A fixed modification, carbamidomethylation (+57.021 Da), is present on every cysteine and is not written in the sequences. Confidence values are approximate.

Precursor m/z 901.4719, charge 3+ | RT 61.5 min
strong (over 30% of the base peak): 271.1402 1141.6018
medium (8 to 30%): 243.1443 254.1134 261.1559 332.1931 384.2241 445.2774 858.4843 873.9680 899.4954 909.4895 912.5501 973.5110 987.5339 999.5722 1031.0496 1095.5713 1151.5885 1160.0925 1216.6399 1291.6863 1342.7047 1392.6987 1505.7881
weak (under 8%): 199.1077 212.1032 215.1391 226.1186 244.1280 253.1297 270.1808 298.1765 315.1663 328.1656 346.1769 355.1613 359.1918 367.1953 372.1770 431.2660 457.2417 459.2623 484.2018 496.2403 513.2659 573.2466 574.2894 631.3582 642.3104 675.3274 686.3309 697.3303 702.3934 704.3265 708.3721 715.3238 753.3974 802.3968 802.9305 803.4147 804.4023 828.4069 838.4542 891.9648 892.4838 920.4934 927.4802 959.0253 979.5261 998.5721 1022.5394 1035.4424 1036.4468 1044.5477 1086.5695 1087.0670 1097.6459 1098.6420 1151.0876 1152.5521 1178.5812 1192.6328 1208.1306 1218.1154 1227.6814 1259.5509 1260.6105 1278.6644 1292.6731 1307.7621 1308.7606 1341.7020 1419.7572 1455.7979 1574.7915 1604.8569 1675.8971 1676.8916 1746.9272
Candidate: NGVIEESGVAAAVLNHPAN[Deamidated]GVAWLANK (confident)
Explained intensity: 66%
Backbone bonds with an ion: 22 of 26
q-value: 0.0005
Residues the ladder does not order: N1-V3, G20-V21, N26-K27
Identified fragments:
- 261.1559: y(2)
- 332.1931: y(3)
- 445.2774: y(4)
- 631.3582: y(5)
- 702.3934: y(6)
- 858.4843: y(8)
- 973.5110: y(9)
- 1044.5477: y(10)
- 1141.6018: y(11)
- 1278.6644: y(12)
- 1392.6987: y(13)
- 1505.7881: y(14)
- 753.3974: y(14)(2+)
- 1604.8569: y(15)
- 802.9305: y(15)(2+)
- 1675.8971: y(16)
- 838.4542: y(16)(2+)
- 1746.9272: y(17)
- 873.9680: y(17)(2+)
- 909.4895: y(18)(2+)
- 959.0253: y(19)(2+)
- 987.5339: y(20)(2+)
- 1031.0496: y(21)(2+)
- 1095.5713: y(22)(2+)
- 1160.0925: y(23)(2+)
- 1216.6399: y(24)(2+)
- 271.1402: b(3)
- 384.2241: b(4)
- 513.2659: b(5)
- 642.3104: b(6)
- 244.1280: y(2)-17
- 315.1663: y(3)-17
- 1022.5394: y(21)-17(2+)
- 1086.5695: y(22)-18(2+)
- 1087.0670: y(22)-17(2+)
- 1151.0876: y(23)-18(2+)
- 1151.5885: y(23)-17(2+)
- 1208.1306: y(24)-17(2+)
- 253.1297: b(3)-18
- 254.1134: b(3)-17
- 367.1953: b(4)-17
- 496.2403: b(5)-17
- 243.1443: a(3)
- 270.1808: internal-GVI
- 372.1770: internal-IEE
- 1676.8916: y(16)+i

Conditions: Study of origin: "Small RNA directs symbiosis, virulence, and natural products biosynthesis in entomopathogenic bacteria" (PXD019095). The biological material was derived from Photorhabdus laumondii. Protease used: trypsin. Mass spectrometer: Q Exactive.